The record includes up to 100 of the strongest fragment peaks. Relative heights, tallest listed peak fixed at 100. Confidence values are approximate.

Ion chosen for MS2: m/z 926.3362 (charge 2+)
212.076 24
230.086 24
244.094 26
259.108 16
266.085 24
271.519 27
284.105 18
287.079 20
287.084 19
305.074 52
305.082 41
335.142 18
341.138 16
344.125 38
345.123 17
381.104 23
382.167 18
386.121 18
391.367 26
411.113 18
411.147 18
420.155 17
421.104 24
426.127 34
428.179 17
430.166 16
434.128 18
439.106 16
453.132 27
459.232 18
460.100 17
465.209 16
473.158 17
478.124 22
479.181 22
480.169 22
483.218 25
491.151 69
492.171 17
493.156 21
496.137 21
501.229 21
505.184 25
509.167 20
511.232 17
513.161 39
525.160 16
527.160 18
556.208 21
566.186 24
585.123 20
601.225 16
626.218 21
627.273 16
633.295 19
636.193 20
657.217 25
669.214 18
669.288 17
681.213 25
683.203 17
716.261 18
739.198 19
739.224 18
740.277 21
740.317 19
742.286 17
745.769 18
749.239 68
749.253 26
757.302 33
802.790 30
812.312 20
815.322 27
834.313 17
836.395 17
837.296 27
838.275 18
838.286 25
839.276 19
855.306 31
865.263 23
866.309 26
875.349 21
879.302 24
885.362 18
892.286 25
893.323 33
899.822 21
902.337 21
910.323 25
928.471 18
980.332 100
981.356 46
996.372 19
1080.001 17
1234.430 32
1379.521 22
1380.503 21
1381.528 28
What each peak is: 305.074 [y2 +HC[+45.9877]] | 491.151 [y3 +W] | 749.253 [y6 +SGN] | 980.332 [y9 +GSS] | 626.218 [y12(2+) +DGV] | 1379.521 [y14 +GA] | 344.125 [b3 +DNN] | 473.158 [b4 +E] | 601.225 [b6 +GA] | 716.261 [b7 +D] | 1234.430 [y12-17] | 745.769 [y15-18(2+)] | 802.790 [y16-18(2+)] | 513.161 [b5-17] | 855.306 [b9-17] | 834.313 [b17-17(2+)] | 244.094 [internal-GAD]
Proposed peptides:
#1 DNNEGADGVGSSSGNWHC[+45.9877], high
Observed mass: 1850.658 Da

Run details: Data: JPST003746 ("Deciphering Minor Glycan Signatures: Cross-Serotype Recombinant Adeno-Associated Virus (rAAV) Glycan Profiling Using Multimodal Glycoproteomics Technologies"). The study profiles minor glycan signatures in recombinant adeno-associated virus preparations across serotypes using lectin microarrays and LC-MS/MS glycoproteomics. Runs compare Urtica dioica lectin (UDA) single-step protein-level enrichment with UDA protein/glycopeptide dual enrichment around Asp-N digestion, on vectors of different serotypes including empty capsids. Sample details: organism: adeno-associated virus (recombinant vector); strain: AAV serotype 9; material: purified recombinant AAV vector preparation. Enzyme: Asp-N. MS instrument: timsTOF fleX MALDI-2.